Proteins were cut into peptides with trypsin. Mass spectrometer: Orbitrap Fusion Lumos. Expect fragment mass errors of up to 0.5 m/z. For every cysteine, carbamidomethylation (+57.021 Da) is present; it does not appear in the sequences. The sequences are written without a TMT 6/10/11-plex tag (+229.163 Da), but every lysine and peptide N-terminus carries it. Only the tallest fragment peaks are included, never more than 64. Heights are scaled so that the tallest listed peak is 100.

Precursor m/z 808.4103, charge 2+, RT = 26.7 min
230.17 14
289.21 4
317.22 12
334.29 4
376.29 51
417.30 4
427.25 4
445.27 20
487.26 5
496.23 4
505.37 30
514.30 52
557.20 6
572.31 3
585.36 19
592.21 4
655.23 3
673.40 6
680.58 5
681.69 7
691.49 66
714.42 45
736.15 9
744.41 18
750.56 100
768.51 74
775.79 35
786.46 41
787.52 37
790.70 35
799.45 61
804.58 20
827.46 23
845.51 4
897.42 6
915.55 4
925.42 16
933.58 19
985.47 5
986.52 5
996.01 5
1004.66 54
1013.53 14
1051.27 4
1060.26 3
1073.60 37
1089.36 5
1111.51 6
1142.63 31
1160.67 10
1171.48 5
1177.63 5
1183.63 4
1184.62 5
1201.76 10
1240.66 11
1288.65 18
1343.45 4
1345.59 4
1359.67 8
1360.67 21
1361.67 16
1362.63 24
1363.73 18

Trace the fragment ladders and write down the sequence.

Precursor record: m/z 808.4103 | charge 2+ | neutral mass 1614.806 Da.

y ladder as read from the C-terminus, with water plus a proton (19.018) as the base:
y1 376.29: +357.27 = K(+229.16)
y2 505.37: +129.08 = E
y3 691.49: +186.12 = W
y4 804.58: +113.09 = L/I
y5 933.58: +129.00 = E
y6 1004.66: +71.08 = A
y ion 1171.48: +166.82 = a stretch that the mass alone does not identify
The gap from the last y ion to the whole peptide (MH+) is 444.33, which corresponds to a gap (could be N + T, or Q + S, after taking off the terminal +229.16, in either order)

Starting from a proton (1.007), the b series reads from the N-terminus:
b1 317.22: +316.21 = S with the terminal +229.16
b2 445.27: +128.05 = Q
b ion 925.42: +480.15 = a stretch that the mass alone does not identify
b ion 1111.51: +186.09 = W
b ion 1240.66: +129.15 = E
Last b ion to whole peptide (MH+, less water): 357.14 = K(+229.16)

Reading, N- to C-terminus: SQ<166.82>AELWEK (unresolved stretches are given as masses). I and L are not distinguished.

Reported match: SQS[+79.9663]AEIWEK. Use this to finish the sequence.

166.82 = S[+79.9663] (calculated 166.998)
The whole peptide comes to 1614.806 Da, against 1614.806 measured.

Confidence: 99%
Matched peaks:
* 691.49 = y3
* 799.45 = p-H2O++
* 1004.66 = y6
* 514.30 = b3-H3PO4
* 376.29 = y1
* 714.42 = b5-H3PO4
* 1073.60 = y7-H3PO4
* 1142.63 = b8-H3PO4
* 505.37 = y2
* 827.46 = b6-H3PO4
* 804.58 = y4
* 445.27 = b2
* 585.36 = b4-H3PO4
* 933.58 = y5
* 925.42 = b6
* 1013.53 = b7-H3PO4
* 317.22 = b1
* 1240.66 = b8
* 1201.76 = y8-H3PO4
* 673.40 = y3-H2O
* 1111.51 = b7
* 897.42 = a6
* 986.52 = y6-H2O
* 487.26 = y2-H2O
* 1171.48 = y7
* 417.30 = a2
* 915.55 = y5-H2O
* 427.25 = b2-H2O
* 289.21 = a1